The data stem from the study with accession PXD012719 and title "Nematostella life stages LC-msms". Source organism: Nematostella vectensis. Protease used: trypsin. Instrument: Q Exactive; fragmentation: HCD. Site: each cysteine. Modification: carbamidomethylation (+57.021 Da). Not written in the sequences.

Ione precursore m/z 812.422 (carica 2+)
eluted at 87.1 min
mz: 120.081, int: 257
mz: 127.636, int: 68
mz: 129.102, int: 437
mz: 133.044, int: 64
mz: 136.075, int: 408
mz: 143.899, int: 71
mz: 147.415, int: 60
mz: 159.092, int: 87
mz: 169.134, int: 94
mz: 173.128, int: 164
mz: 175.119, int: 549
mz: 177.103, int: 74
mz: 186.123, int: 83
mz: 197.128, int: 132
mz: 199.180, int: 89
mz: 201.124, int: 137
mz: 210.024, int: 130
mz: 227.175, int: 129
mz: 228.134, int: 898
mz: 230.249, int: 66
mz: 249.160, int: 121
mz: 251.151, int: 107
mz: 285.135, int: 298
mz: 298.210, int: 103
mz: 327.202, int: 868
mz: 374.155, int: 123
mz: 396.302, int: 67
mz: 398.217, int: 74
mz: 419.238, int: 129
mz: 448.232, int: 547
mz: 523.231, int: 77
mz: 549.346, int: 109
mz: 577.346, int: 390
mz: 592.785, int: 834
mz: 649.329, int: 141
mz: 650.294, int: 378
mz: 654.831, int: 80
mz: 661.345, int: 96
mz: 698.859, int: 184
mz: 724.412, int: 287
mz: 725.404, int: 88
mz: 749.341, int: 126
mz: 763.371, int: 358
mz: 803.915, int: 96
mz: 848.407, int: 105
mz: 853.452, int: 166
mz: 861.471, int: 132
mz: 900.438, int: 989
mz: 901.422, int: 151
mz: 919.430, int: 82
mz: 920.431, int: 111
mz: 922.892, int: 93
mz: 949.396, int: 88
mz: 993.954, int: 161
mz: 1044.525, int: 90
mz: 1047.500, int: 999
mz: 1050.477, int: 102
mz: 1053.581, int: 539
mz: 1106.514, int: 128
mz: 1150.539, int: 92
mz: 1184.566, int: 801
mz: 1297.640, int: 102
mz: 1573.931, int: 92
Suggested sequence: LNVLHFHLSDLCR, very high, 99%
Modifications: only the fixed ones
Molecular formula: C72H114N22O19S
Theoretical neutral mass: 1622.8351 Da
Cleavages seen: 9 of 12
Peaks accounted for:
mz: 120.081, int: 257 (Imm-F)
mz: 127.636, int: 68 (?)
mz: 129.102, int: 437 (?)
mz: 133.044, int: 64 (Imm-C(cam))
mz: 136.075, int: 408 (?)
mz: 143.899, int: 71 (?)
mz: 147.415, int: 60 (?)
mz: 159.092, int: 87 (?)
mz: 169.134, int: 94 (?)
mz: 173.128, int: 164 (int LS-CO)
mz: 175.119, int: 549 (y_1)
mz: 177.103, int: 74 (?)
mz: 186.123, int: 83 (?)
mz: 197.128, int: 132 (?)
mz: 199.180, int: 89 (?)
mz: 201.124, int: 137 (int LS)
mz: 210.024, int: 130 (?)
mz: 227.175, int: 129 (?)
mz: 228.134, int: 898 (b_2)
mz: 230.249, int: 66 (?)
mz: 249.160, int: 121 (?)
mz: 251.151, int: 107 (int LH)
mz: 285.135, int: 298 (int HF)
mz: 298.210, int: 103 (?)
mz: 327.202, int: 868 (b_3)
mz: 374.155, int: 123 (?)
mz: 396.302, int: 67 (?)
mz: 398.217, int: 74 (int LHF)
mz: 419.238, int: 129 (?)
mz: 448.232, int: 547 (y_3)
mz: 523.231, int: 77 (?)
mz: 549.346, int: 109 (a_5)
mz: 577.346, int: 390 (b_5)
mz: 592.785, int: 834 (y_9++)
mz: 649.329, int: 141 (y_10++)
mz: 650.294, int: 378 (y_5)
mz: 654.831, int: 80 (?)
mz: 661.345, int: 96 (?)
mz: 698.859, int: 184 (y_11++)
mz: 724.412, int: 287 (b_6)
mz: 725.404, int: 88 (?)
mz: 749.341, int: 126 (?)
mz: 763.371, int: 358 (y_6)
mz: 803.915, int: 96 (parent-NH3++)
mz: 848.407, int: 105 (?)
mz: 853.452, int: 166 (?)
mz: 861.471, int: 132 (b_7)
mz: 900.438, int: 989 (y_7)
mz: 901.422, int: 151 (?)
mz: 919.430, int: 82 (?)
mz: 920.431, int: 111 (?)
mz: 922.892, int: 93 (?)
mz: 949.396, int: 88 (?)
mz: 993.954, int: 161 (?)
mz: 1044.525, int: 90 (?)
mz: 1047.500, int: 999 (y_8)
mz: 1050.477, int: 102 (?)
mz: 1053.581, int: 539 (?)
mz: 1106.514, int: 128 (?)
mz: 1150.539, int: 92 (?)
mz: 1184.566, int: 801 (y_9)
mz: 1297.640, int: 102 (y_10)
mz: 1573.931, int: 92 (?)